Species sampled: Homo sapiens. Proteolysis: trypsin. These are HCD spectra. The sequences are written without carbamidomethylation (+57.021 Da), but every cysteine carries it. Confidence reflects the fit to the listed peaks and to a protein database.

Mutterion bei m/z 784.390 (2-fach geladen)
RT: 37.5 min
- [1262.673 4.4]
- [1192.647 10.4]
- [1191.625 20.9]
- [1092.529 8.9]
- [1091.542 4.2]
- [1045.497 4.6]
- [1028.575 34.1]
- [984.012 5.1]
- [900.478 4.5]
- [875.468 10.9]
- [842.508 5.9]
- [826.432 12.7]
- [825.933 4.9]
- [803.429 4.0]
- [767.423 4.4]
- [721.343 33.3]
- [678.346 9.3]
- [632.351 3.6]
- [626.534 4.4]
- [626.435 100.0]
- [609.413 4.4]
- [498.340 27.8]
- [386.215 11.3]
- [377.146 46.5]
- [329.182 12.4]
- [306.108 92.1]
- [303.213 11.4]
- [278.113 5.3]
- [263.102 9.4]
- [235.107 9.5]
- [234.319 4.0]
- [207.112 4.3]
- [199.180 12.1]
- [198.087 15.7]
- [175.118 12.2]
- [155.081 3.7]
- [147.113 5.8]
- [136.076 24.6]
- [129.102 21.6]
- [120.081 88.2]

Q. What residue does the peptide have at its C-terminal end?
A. Lysine, i.e. K.

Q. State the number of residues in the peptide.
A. It has 13 residues.

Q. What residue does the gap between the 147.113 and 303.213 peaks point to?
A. Taking the difference yields 156.100, in agreement with arginine (R), residue mass 156.101.

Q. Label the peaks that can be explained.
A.
mz,ion
147.113,y_1 +K
303.213,y_2 +R
626.435,y_5 +PLI
842.508,y_7 +TD
1028.575,y_9 +GE
1262.673,y_11 +AY
306.108,b_2 +[+43.0058]-DF
377.146,b_3 +A
129.102,y_1-H2O
609.413,y_5-NH3
278.113,a_2
207.112,int. AY-CO
235.107,int. AY
120.081,imm F
136.076,imm Y

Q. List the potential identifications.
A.
1. [+43.0058]-DFAYGETDPLIRK, very strong

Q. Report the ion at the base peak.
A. The ion observed at m/z 626.435 is y_5. It represents the last 5 residues (PLIRK), charge 1+.

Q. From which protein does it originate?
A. Tubulin--tyrosine ligase-like protein 12 (TTLL12, Q14166), residues 241 to 253.

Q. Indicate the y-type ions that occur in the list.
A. y1, y2, y5, y7, y9 and y11.

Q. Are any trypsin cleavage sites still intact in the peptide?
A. 1 skipped, after R12.